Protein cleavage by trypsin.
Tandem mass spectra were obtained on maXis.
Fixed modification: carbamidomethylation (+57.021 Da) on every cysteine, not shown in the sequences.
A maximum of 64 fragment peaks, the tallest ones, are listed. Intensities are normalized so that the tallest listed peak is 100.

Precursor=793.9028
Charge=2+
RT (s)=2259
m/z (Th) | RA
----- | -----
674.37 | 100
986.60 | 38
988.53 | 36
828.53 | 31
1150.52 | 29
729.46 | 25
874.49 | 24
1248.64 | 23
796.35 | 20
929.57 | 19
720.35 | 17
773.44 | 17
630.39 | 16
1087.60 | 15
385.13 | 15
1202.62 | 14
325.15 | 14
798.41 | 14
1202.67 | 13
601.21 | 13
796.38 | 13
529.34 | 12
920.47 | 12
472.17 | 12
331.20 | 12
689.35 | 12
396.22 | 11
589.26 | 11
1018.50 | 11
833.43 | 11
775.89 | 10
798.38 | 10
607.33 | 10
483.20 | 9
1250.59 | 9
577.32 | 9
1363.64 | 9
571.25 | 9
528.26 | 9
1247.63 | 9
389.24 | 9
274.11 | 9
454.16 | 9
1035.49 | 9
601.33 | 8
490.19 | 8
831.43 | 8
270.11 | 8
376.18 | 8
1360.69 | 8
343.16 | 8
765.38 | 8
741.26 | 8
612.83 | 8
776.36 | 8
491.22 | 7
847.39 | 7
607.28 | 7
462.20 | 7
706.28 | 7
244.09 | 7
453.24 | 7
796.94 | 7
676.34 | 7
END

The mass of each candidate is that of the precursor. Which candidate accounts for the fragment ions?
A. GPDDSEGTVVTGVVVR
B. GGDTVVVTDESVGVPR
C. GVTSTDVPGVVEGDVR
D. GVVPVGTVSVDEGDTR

Choice A, GPDDSEGTVVTGVVVR. The b and y ions that match come to 12 for A, 1 for B, 1 for C and 1 for D.

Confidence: 99%
Explained peaks: 986.60 -> y10; 828.53 -> y8; 729.46 -> y7; 929.57 -> y9; 630.39 -> y6; 385.13 -> b4; 1202.67 -> y12; 601.21 -> b6; 529.34 -> y5; 472.17 -> b5; 454.16 -> b5-H2O; 270.11 -> b3; 765.38 -> y15++; 741.26 -> b8-H2O